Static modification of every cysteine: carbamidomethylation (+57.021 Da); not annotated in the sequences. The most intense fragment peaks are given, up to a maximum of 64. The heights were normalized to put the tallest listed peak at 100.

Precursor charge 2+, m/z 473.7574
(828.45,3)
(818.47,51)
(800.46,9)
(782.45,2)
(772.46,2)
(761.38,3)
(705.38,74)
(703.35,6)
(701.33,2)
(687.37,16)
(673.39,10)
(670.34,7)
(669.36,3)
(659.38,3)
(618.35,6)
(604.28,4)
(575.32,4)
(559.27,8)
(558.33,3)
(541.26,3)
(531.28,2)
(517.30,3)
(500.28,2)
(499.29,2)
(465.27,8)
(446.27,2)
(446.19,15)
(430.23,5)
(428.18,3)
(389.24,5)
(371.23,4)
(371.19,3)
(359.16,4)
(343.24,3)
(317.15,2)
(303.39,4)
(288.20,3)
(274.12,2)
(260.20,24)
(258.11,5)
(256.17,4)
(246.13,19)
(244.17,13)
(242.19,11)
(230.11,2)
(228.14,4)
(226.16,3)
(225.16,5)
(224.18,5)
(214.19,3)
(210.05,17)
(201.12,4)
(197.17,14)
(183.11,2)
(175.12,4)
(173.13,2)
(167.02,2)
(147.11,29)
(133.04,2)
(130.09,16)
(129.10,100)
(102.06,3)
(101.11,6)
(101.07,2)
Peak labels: 101.11 = immonium K; 129.10 = y1-H2O; 130.09 = y1-NH3; 133.04 = a1; 147.11 = y1; 226.16 = y2-H2O; 244.17 = y2; 246.13 = a2; 274.12 = b2; 343.24 = y3; 604.28 = b5; 673.39 = y6; 703.35 = b6
Candidate sequences: {"CLSKDVPK": "98%"}
Mods: only the fixed ones
Monoisotopic mass: 945.4954 Da
Precursor error: +5.2 ppm
Explained intensity: 36%
Bonds covered: 4 of 7
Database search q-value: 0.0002
Source protein: Mitochondrial-processing peptidase subunit beta (UQCR-C1, Q9VFF0)
Position in protein: 128-135
Species: Drosophila melanogaster

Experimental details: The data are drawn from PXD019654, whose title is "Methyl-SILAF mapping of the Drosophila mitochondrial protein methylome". The analysed material came from Drosophila melanogaster. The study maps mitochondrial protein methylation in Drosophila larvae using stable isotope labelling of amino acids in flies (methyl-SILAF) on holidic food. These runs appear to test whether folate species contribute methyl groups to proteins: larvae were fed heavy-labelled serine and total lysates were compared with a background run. Digestion: trypsin. Precursors were fragmented using HCD.